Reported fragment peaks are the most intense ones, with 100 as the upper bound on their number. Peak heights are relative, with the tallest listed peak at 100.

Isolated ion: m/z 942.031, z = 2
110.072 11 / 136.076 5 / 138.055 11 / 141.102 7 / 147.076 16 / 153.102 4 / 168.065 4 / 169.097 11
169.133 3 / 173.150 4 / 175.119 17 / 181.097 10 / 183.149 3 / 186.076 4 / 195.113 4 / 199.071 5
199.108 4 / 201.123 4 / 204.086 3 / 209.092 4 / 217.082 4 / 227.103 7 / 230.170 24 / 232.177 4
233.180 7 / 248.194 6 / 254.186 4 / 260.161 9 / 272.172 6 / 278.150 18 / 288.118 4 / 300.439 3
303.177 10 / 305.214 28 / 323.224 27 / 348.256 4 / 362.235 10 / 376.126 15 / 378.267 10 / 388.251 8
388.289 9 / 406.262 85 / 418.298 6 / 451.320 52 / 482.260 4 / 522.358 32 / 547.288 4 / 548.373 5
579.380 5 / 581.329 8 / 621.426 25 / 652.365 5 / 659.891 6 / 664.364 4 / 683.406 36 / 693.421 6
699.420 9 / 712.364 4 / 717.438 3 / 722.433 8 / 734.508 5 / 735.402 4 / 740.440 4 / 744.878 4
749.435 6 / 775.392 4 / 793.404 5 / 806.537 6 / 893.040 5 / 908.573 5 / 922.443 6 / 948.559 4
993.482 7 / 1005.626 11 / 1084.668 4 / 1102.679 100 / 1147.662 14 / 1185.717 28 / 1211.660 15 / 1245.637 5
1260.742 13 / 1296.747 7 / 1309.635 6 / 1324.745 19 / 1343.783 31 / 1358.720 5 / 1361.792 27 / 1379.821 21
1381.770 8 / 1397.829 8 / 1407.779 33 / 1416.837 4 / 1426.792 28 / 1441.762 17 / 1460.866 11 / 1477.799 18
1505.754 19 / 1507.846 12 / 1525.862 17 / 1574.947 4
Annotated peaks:
451.32	y1
522.36	y2
621.43	y3
734.51	y4
908.57	y6
1005.63	y7
1102.68	y8
1477.80	y11
406.26	b1
1084.67	y8-H2O
1185.72	y9-H3PO4
1379.82	y11-H3PO4
683.41	b4-H3PO4
378.27	a1
893.04	precursor-H3PO4++
376.13	internal PPT[Phospho]
482.26	internal PPSSI
581.33	internal PPSSIV
305.21	whole tag
Match: [TMTpro]-TPPT[Phospho]PPSSIVAK[TMTpro] - 0.99
PTMs: a TMTpro tag on the N-terminus, phosphorylation on T4 and a TMTpro tag on K12
Chemical formula: C70[13C]14H142N15[15N]4O26P
Monoisotopic mass: 1882.0462 Da
Bonds covered: 8 of 11
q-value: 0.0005
Taxon: Homo sapiens
Precursor neutral mass: 1882.047 Da

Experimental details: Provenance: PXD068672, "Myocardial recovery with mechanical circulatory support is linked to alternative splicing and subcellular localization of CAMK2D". The origin of the sample is Homo sapiens. The study looks for molecular signatures of myocardial recovery after left ventricular assist device (LVAD) support in heart failure. Paired pre- and post-LVAD left ventricular samples from responders and non-responders, plus non-failing control hearts, were profiled by TMTpro quantitative proteomics and phosphoproteomics. Experimental condition: material: left ventricular myocardium. Enzymatic digestion was performed using trypsin. These spectra were measured on Q Exactive HF-X. Peaks come from MaxQuant's processed lists, in which most multiply charged fragments are given as 1+.